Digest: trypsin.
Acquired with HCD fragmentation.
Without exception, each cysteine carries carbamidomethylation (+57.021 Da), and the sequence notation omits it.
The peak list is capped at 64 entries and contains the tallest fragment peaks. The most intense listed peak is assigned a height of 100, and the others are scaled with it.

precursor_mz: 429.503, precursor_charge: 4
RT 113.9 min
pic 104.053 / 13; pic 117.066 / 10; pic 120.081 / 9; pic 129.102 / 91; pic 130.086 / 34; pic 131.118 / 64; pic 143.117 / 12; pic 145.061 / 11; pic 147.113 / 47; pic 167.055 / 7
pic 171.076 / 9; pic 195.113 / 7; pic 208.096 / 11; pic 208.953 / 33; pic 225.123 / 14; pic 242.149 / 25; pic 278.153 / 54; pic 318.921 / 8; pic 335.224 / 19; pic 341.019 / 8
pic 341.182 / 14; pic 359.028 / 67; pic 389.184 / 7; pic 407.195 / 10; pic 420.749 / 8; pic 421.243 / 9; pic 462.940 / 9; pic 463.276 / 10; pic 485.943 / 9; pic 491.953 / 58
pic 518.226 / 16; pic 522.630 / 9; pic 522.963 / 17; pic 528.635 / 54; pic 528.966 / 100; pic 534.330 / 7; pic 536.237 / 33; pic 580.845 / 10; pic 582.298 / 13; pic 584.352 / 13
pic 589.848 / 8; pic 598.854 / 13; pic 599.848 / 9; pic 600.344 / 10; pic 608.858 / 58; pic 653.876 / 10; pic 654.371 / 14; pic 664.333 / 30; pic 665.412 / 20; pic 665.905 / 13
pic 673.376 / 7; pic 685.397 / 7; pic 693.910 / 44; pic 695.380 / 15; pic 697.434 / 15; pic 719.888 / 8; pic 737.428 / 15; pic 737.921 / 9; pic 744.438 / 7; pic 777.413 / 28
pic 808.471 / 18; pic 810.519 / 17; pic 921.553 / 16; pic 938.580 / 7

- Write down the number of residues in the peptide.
  15 residues.

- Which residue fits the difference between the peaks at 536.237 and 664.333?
  The gap is 128.096, which matches lysine (K), residue mass 128.095.

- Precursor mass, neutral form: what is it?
  Using (m/z − 1.00728) × 4, the mass is 1713.983 Da.

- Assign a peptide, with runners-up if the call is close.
  LQSGIGRLILKEEMK
Match probability: 99%

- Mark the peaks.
  104.053 [Imm-M], 117.066 [internal SG-CO], 129.102 [y1-H2O], 130.086 [y1-NH3], 145.061 [internal SG], 147.113 [y1], 225.123 [b2-NH3], 242.149 [b2], 278.153 [y2], 389.184 [y3-H2O], 407.195 [y3], 462.940 [y12+++], 463.276 [y12+++ 13C], 491.953 [y13+++], 518.226 [y4-H2O], 536.237 [y4], 599.848 [y10-H2O++], 600.344 [y10-NH3++], 608.858 [y10++], 664.333 [y5], 685.397 [y12-NH3++], 693.910 [y12++], 695.380 [b7-NH3], 737.428 [y13++], 777.413 [y6], 808.471 [b8-NH3], 921.553 [b9-NH3], 938.580 [b9]

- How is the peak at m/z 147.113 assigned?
  Peak at m/z 147.113, assigned y1: the last residue (K), charge 1+.

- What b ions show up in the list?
  b2 and b9.

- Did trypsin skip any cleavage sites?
  Cleavage was missed after R7 and K11, for a total of 2.